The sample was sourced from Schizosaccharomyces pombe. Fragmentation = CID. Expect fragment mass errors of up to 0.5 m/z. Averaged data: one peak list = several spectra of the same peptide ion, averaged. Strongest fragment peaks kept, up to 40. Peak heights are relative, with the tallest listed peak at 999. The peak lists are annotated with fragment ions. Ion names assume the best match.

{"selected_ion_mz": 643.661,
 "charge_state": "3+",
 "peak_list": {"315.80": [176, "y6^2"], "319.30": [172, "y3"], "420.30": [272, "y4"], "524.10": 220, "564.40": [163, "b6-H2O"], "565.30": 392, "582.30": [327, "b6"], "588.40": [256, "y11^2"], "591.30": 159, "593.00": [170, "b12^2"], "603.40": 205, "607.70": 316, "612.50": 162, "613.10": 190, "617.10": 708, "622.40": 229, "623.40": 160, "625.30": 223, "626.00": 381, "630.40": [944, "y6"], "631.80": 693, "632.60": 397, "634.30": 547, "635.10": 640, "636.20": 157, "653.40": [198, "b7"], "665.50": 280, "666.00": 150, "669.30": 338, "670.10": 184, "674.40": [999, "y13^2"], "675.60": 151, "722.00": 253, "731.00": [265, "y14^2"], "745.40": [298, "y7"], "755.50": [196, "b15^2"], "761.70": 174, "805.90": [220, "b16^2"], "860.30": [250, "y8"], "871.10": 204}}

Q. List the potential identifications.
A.
1) AVANLLATNNSDDPITGSR (prob. 99%)

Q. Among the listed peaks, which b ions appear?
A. b6, b7, b12, b15 and b16.

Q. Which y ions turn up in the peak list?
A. y3, y4, y6, y7, y8, y11, y13 and y14.

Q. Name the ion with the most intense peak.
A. Peak at m/z 674.40, assigned y13^2: the last 13 residues (ATNNSDDPITGSR), charge 2+.